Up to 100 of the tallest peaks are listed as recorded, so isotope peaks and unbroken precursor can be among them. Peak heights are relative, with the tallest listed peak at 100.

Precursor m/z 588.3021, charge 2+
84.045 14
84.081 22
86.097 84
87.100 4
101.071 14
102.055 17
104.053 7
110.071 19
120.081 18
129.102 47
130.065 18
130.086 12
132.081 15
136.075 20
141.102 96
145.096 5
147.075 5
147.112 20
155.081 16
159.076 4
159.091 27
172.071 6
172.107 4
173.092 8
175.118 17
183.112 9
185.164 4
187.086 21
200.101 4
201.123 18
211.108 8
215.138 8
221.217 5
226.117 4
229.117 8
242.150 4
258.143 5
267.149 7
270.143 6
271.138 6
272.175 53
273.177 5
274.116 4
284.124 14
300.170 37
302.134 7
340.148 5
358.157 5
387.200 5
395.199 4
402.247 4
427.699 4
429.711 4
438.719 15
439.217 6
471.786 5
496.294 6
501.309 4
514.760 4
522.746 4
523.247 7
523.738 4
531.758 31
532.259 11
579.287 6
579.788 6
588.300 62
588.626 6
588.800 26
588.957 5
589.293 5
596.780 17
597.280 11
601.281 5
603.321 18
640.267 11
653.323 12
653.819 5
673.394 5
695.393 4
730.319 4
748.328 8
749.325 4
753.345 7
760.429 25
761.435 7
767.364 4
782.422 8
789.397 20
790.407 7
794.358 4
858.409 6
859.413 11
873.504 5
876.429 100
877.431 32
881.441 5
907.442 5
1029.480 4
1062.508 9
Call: LWSWGRNEK (confidence 99%)
PTMs: none
Elemental formula: C54H78N16O14
Theoretical neutral mass: 1174.5883 Da
Share of listed intensity explained: 53%
Backbone bonds with an ion: 5 of 8
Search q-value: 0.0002
Protein: Protein RCC2 (RCC2, Q9P258)
Residues: 171-179
Protein's organism: Homo sapiens
Stretches of unproven order: G5-E8
Annotated peaks:
876.429 y7
86.097 imm. L/I
588.300 precursor 2+
272.175 a2
129.102 y1-H2O
300.170 b2
877.431 y7 isotope
531.758 y8 2+
159.091 imm. W
588.800 precursor 2+ isotope
84.081 imm. K-NH3
789.397 y6
147.112 y1
603.321 y5
102.055 imm. E
438.719 y7 2+
84.045 imm. E-H2O
130.086 y1-NH3
532.259 y8 2+ isotope
1062.508 y8
523.247 y8-NH3 2+
790.407 y6 isotope
579.788 precursor-NH3 2+
439.217 y7 2+ isotope
387.200 b3
273.177 a2 isotope
258.143 y2-H2O
429.711 y7-H2O 2+
1029.480 b8
395.199 y6 2+
274.116 internal WS
87.100 imm. L/I isotope

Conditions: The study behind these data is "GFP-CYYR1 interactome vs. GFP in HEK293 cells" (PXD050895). Taxon: Homo sapiens. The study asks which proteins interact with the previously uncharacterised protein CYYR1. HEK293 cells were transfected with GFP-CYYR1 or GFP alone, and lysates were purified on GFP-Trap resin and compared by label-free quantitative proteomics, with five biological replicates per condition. Experimental condition: strain: HEK293; material: cell lysate; extract: GFP-Trap affinity pull-down. Peptides were generated by digestion with trypsin. For these measurements the instrument was Q Exactive HF-X and fragmentation was done by HCD.